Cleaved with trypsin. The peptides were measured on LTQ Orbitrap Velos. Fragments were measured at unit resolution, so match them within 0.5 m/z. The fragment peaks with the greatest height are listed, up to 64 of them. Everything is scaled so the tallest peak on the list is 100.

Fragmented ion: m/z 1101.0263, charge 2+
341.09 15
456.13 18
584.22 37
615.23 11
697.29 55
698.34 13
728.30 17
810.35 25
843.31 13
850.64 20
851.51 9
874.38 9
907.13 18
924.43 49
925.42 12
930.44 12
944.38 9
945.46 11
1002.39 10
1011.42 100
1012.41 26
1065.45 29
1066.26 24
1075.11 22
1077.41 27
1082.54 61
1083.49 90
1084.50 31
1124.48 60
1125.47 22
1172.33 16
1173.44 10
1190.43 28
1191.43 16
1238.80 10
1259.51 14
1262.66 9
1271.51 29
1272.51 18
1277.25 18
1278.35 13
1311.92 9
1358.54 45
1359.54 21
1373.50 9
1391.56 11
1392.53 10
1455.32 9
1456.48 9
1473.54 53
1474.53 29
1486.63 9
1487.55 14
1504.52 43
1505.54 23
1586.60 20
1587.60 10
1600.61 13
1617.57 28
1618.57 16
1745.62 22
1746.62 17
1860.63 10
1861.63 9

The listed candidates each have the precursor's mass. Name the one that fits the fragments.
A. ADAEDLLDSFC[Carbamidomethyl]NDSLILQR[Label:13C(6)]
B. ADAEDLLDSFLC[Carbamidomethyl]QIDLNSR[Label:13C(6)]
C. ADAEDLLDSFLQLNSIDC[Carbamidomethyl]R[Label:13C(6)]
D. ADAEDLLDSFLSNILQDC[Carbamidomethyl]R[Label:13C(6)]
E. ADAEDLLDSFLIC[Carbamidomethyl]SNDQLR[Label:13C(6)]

D, that is, ADAEDLLDSFLSNILQDC[Carbamidomethyl]R[Label:13C(6)].

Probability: 0.99
Ions assigned:
341.09 y2
456.13 y3
584.22 y4
615.23 b6
697.29 y5
698.34 y5 13C
728.30 b7
810.35 y6
843.31 b8
850.64 y14^2
924.43 y7
925.42 y7 13C
930.44 b9
1011.42 y8
1012.41 y8 13C
1065.45 y18^2
1077.41 b10
1124.48 y9
1125.47 y9 13C
1172.33 b11-H2O
1173.44 b11-H2O 13C
1190.43 b11
1191.43 b11 13C
1259.51 b12-H2O
1271.51 y10
1272.51 y10 13C
1358.54 y11
1359.54 y11 13C
1373.50 b13-H2O
1391.56 b13
1392.53 b13 13C
1456.48 y12-NH3
1473.54 y12
1474.53 y12 13C
1486.63 b14-H2O
1487.55 b14-NH3
1504.52 b14
1505.54 b14 13C
1586.60 y13
1587.60 y13 13C
1600.61 b15-NH3
1617.57 b15
1618.57 b15 13C
1745.62 b16
1746.62 b16 13C
1860.63 b17
1861.63 b17 13C